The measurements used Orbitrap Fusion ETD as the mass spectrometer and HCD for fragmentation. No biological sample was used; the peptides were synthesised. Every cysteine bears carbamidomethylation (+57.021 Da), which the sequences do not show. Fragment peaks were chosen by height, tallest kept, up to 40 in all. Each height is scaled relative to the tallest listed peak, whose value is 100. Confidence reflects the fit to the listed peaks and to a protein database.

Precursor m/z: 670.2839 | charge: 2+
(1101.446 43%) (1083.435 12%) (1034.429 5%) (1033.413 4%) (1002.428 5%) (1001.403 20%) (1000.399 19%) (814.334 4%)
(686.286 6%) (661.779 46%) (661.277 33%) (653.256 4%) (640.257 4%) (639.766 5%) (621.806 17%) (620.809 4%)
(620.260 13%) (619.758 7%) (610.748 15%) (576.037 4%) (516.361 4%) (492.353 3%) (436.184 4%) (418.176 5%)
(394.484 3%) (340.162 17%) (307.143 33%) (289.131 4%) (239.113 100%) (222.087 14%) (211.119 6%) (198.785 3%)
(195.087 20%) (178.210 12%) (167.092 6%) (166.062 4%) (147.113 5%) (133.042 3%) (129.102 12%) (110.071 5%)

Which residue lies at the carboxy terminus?
K, that is, lysine.

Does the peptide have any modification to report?
Nope.

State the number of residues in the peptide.
Number of residues: 11.

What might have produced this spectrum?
{"THTGEQSYECK": "near certain"}

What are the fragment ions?
immonium H at 110.07, y1-H2O at 129.10, immonium C(cam) at 133.04, y1 at 147.11, a2 at 211.12, b2 at 239.11, y2-H2O at 289.13, y2 at 307.14, b3 at 340.16, y3-H2O at 418.18, y3 at 436.18, y10-H2O^2 at 610.75, y10^2 at 619.76, parent-H2O^2 at 661.28, parent-NH3^2 at 661.78, y5 at 686.29, y6 at 814.33, y8 at 1000.40, y8 iso1 at 1001.40, b9 at 1033.41, y9-H2O at 1083.44, y9 at 1101.45

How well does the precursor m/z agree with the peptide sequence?
Calculated m/z: 670.2828; error: +1.7 ppm.